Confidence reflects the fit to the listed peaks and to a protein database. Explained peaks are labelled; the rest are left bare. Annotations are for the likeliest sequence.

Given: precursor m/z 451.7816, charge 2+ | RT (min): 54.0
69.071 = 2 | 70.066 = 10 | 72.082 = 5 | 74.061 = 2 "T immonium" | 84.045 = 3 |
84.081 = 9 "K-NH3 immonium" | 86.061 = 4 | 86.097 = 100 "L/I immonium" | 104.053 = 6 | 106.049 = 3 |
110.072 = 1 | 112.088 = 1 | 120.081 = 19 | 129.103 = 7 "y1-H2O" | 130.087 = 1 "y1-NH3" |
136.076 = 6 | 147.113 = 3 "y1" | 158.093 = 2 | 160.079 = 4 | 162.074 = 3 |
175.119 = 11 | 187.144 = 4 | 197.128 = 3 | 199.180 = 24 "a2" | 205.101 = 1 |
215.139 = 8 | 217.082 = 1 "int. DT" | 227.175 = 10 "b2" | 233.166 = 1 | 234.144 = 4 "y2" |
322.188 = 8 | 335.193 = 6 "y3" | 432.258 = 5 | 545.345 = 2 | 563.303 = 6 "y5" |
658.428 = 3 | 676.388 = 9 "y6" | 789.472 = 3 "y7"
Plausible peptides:
  ILLLDTSK (0.99)
Monoisotopic mass: 901.5484 Da
Share of listed intensity explained: 62%
Residues whose order the peaks leave open: L4-D5

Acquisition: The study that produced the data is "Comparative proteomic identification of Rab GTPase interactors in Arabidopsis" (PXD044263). Source organism: Arabidopsis thaliana. Sample conditions: strain: Col-0; material: roots; treatment: naphthyl acetic acid; dose: 5 µM; time: 3 days after treatment (17 days growth); medium: 0.3x Murashige and Skoog, 1% sucrose, liquid; extract: anti-GFP co-immunoprecipitation of crosslinked microsomes. For digestion, trypsin was used. The data come from Q Exactive.